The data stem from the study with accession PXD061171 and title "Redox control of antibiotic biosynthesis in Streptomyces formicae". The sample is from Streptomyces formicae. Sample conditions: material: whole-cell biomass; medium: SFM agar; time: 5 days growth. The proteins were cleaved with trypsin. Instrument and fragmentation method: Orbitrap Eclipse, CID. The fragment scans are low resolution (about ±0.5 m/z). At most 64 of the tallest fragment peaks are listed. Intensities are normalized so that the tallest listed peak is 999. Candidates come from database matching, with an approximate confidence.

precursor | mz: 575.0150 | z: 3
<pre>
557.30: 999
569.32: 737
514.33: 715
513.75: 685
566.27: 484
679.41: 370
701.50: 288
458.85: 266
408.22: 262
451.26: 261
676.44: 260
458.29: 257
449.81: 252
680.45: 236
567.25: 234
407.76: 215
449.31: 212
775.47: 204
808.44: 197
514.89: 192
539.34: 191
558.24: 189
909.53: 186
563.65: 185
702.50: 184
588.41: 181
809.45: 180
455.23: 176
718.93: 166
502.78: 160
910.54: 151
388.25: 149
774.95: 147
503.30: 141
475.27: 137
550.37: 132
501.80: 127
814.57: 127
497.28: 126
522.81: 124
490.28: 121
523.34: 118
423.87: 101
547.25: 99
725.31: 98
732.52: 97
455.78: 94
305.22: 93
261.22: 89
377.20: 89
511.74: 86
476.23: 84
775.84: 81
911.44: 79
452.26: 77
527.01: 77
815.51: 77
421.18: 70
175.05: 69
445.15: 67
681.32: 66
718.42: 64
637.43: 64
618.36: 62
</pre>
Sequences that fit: {"(tmtpro)-IVALLTELDYLR": 0.99}
Modified residues: a TMTpro tag on the N-terminus; Molecular formula: C74[13C]7H136N16[15N]2O22; Monoisotopic mass: 1722.0252 Da; Mass error: -1.2 ppm; Backbone bonds with an ion: 9 of 11; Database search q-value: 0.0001; From protein: Probable helicase HelY (KY5_1432c, A0A291Q3V7); Position in protein: 747-758; Order not shown by the fragments: I1-A3
Peaks accounted for:
- y1, 175.05
- y3, 451.26
- y3 isotope, 452.26
- y7++, 455.23
- b6++, 458.29
- y8++, 511.74
- b7-H2O++, 514.33
- b7++, 522.81
- y4, 566.27
- y4 isotope, 567.25
- precursor-H2O+++, 569.32
- b3, 588.41
- y5, 679.41
- b4, 701.50
- b10++, 718.42
- b11++, 774.95
- y6, 808.44
- b5, 814.57
- b5 isotope, 815.51
- y7, 909.53